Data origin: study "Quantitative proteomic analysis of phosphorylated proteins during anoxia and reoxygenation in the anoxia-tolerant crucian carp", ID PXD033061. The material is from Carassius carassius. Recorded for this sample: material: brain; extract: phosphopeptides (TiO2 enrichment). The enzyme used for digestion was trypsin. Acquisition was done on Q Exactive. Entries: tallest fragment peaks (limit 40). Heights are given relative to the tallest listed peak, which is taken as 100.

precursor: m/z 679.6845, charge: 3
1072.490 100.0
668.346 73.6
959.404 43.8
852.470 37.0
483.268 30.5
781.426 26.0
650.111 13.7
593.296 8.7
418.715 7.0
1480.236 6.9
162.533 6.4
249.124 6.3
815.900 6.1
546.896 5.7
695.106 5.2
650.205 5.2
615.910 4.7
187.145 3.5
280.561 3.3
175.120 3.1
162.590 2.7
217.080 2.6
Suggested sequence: DQDRDISELIALGQPNPR, probable
Modifications: none
Elemental formula: C85H141N27O31
Calculated monoisotopic mass: 2036.0287 Da
Error: +1.5 ppm
Share of listed intensity explained: 81%
Backbone bonds with an ion: 7 of 17
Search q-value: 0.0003
Source protein: SNW domain-containing protein 1 (LOC113121263, A0A6P6RNY0)
Protein positions: 385-402
Measured neutral mass: 2036.032 Da
Residues whose order the peaks leave open: D1-E8, G13-Q14, P15-P17
Annotated peaks:
ion	m/z
y(1)+	175.120
SE internal	217.080
y(4)+	483.268
b(10)++	593.296
y(6)+	668.346
y(7)+	781.426
y(8)+	852.470
b(8)+	959.404
b(9)+	1072.490